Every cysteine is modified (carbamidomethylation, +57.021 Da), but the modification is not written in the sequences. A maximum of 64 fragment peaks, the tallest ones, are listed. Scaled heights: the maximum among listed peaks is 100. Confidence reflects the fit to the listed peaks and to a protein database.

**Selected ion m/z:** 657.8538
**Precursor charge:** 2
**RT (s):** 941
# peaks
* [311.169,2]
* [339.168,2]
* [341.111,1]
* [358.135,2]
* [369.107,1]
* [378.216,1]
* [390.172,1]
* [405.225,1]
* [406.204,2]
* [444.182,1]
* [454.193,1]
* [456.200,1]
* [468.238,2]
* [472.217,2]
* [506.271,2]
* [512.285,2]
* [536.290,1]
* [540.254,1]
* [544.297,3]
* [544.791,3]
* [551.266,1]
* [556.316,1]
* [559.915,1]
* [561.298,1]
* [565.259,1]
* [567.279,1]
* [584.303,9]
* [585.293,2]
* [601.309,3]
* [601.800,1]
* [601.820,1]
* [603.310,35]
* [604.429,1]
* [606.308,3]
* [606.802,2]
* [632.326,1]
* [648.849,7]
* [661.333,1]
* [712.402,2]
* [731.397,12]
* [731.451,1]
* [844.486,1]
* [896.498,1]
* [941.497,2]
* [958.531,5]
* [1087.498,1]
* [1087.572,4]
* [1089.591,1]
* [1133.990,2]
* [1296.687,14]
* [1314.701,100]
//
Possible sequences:
- LNENLKPETTR	0.99
Mods: none | Calculated monoisotopic mass: 1313.6939 Da | Mass error: -0.7 ppm | Matched intensity: 76% | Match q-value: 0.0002
Assigned peaks:
339.168  b_3-H2O
358.135  internal NEN
405.225  b_7²⁺
454.193  b_4-NH3
544.297  y_9²⁺
567.279  b_5-NH3
584.303  b_5
585.293  y_5-H2O
601.309  y_10²⁺
603.310  y_5
648.849  precursor-H2O²⁺
712.402  b_6
731.397  y_6
844.486  y_7
941.497  y_8-NH3
958.531  y_8
1087.572  y_9
1314.701  precursor

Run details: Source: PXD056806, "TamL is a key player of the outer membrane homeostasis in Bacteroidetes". The sample was prepared from Flavobacterium johnsoniae. Sample details: medium: CYE medium. Cleaved with trypsin. The mass spectrometer was timsTOF Pro.